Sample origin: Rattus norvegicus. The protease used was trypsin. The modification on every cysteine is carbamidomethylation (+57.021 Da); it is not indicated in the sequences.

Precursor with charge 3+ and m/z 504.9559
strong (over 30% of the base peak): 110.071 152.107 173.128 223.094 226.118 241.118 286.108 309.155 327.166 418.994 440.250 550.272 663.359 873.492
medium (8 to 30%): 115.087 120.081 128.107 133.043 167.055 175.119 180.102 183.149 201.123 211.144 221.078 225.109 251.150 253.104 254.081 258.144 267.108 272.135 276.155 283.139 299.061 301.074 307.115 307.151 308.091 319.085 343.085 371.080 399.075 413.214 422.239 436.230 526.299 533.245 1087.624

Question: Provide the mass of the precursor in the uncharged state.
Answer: Take the m/z, subtract 1.00728, multiply what remains by 3, and you get 1511.846 Da.

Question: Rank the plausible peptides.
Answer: {"SLPQTIPLLNFNR": "99%"}

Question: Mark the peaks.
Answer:
imm F 120.081
a2 173.128
y1 175.119
b2 201.123
y2-NH3 272.135
int. PQT-H2O 309.155
int. PQT 327.166
y3 436.230
int. LPQT 440.250
y4-NH3 533.245
y4 550.272
y5 663.359
y7 873.492
y9 1087.624

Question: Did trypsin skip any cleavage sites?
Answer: Missed cleavages: none.